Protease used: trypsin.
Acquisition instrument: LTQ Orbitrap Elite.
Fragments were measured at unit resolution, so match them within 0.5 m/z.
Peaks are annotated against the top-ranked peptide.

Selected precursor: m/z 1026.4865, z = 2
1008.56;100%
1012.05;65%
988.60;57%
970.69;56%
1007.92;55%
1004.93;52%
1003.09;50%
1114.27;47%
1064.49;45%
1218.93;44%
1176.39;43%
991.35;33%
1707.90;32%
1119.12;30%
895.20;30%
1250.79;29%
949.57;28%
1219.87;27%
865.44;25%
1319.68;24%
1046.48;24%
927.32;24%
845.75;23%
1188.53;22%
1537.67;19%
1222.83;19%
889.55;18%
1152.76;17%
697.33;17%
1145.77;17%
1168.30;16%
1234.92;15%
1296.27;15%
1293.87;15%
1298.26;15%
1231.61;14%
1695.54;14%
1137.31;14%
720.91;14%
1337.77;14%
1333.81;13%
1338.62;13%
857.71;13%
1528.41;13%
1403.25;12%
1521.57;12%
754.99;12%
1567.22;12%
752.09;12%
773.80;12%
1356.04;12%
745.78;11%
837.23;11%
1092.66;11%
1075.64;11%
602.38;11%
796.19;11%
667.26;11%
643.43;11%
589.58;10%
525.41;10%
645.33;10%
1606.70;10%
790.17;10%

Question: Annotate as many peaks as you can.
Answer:
- y9, 1064.49
- y12 +SSV, 1337.77
- y14 +SL, 1537.67
- b6, 602.38
- b9 +LSS, 889.55
- b10 +V, 988.60
- b13 +TTE, 1319.68
- b16 +DTA, 1606.70
- b17 +T, 1707.90
- y9-18, 1046.48
- y12+i, 1338.62

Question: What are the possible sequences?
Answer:
1. SQVSLSLSSVTTEDTATYY	0.99